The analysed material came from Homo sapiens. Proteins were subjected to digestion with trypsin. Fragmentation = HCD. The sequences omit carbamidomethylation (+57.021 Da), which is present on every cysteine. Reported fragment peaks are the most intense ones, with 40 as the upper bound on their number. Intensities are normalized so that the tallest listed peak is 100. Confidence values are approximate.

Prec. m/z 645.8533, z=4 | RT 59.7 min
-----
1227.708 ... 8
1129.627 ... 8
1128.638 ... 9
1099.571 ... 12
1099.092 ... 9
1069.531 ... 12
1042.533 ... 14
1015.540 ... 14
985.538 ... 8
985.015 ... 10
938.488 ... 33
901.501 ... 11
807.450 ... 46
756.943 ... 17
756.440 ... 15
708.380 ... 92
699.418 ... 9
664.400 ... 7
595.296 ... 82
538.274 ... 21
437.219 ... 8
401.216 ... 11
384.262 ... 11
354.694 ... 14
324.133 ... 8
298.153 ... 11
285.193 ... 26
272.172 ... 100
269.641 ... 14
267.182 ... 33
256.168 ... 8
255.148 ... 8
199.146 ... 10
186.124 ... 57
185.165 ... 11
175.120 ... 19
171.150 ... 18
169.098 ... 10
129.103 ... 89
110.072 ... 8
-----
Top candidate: GKVVIDAFRLINANMMVLGHEPR
Est. probability: 0.99
Also possible: none
Mods: none; Molecular formula: C114H190N34O30S2; Monoisotopic mass: 2579.3829 Da; Precursor error: +0.5 ppm; From protein: 26S proteasome non-ATPase regulatory subunit 14 (PSMD14, O00487); Protein positions: 153-175; Measured neutral mass: 2579.384 Da
Peak annotations: y2 (272.172) | y6 (708.380) | y5 (595.296) | b2 (186.124) | y7 (807.450) | b3-H2O (267.182) | y8 (938.488) | b3 (285.193) | y4 (538.274) | y1 (175.120) | int. VV-CO (171.150) | b14²⁺ 13C (756.943) | b14²⁺ (756.440) | y6²⁺ (354.694) | y4²⁺ (269.641) | y18²⁺ (1042.533) | y9 (1069.531) | b4 (384.262) | y3 (401.216) | y5²⁺ (298.153) | b2-NH3 (169.098) | y17²⁺ (985.015) | int. VV (199.146) | b13²⁺ (699.418) | immonium H (110.072) | int. GHE (324.133) | int. LGHE (437.219) | y2-NH3 (255.148)